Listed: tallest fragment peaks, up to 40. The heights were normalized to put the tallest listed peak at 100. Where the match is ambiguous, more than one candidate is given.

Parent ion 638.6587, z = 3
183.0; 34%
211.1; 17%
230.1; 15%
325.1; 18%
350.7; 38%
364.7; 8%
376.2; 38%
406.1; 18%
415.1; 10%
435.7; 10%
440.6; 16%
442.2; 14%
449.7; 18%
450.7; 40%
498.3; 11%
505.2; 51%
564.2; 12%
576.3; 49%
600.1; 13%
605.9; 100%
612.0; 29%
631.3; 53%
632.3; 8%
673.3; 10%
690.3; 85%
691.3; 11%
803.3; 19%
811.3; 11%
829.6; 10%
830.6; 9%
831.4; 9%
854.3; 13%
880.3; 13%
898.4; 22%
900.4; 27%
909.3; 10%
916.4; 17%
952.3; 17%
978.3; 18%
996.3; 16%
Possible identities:
* [+229.1629]-SSTGS[+79.9663]PTSPLNAEK[+229.1629] - weak, 55%
* [+229.1629]-SS[+79.9663]TGSPTSPLNAEK[+229.1629] - very weak, 15%
* [+229.1629]-SSTGSPTS[+79.9663]PLNAEK[+229.1629] - very weak, 10%
* [+229.1629]-S[+79.9663]STGSPTSPLNAEK[+229.1629] - very weak, 10%
The fragments leave the site open.
Protein: Myosin light chain kinase, smooth muscle (MYLK, Q15746)
Organism: Homo sapiens
Measured neutral mass: 1912.954 Da
Assigned peaks (first sequence): y(1) = 376.2 | b(7)-H3PO4^2 = 415.1 | y(6)^2 = 450.7 | y(2) or b(3) = 505.2 | b(10)-H3PO4^2 = 564.2 | y(3) = 576.3 | p-H3PO4^3 = 605.9 | b(5)-H3PO4 = 631.3 | b(5)-H3PO4 M+1 = 632.3 | y(4)-NH3 = 673.3 | y(4) = 690.3 | y(4) M+1 = 691.3 | y(5) = 803.3 | y(6) = 900.4 | b(7)-H2O = 909.3 | b(8)-H3PO4 = 916.4

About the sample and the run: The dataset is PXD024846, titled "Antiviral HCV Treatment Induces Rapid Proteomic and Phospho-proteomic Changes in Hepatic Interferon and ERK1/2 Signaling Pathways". The sample comes from Homo sapiens. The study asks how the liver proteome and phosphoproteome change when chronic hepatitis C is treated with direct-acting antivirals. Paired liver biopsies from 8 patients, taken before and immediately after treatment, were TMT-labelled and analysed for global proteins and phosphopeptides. Sample conditions: material: liver biopsy; clinical group: chronic hepatitis C virus infection; treatment: before and after direct-acting antiviral therapy mixed in TMT plex. Spectra from Orbitrap Fusion. The fragment scans are low resolution (about ±0.5 m/z).